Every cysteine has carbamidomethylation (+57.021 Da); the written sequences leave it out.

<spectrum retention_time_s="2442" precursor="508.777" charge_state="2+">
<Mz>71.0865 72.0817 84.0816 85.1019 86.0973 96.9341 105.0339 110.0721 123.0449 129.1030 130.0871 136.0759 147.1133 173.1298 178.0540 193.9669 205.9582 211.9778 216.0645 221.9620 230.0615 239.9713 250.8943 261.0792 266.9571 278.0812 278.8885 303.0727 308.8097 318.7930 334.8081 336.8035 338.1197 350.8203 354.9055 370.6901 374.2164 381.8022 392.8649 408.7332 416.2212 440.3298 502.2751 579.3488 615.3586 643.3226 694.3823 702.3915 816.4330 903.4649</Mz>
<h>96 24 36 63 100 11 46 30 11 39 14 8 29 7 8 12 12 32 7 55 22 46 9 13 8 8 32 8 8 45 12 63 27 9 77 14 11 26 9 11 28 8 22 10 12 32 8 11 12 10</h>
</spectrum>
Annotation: 374.2164 = y4; 502.2751 = y5 +Q; 615.3586 = y6 +L; 702.3915 = y7 +S; 816.4330 = y8 +N; 903.4649 = y9 +S; 173.1298 = a2; 86.0973 = immonium L/I
Suggested sequence: LSNSLQAAGR (good, 90%)
PTMs: none; Molecular formula: C41H73N15O15; Monoisotopic mass: 1015.5411 Da; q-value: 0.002; Source protein: Proteasome regulatory non-ATPase subunit, putative (Tc00.1047053511365.70, Q4D9Z1); Residues: 12-21; Neutral mass: 1015.539 Da; Order not fixed by the main ion series: A7-R10

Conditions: Organisms in this study: Leishmania tarentolae and Trypanosoma cruzi strain CL Brener. Proteins were subjected to digestion with trypsin. Tandem mass spectra were obtained on Q Exactive.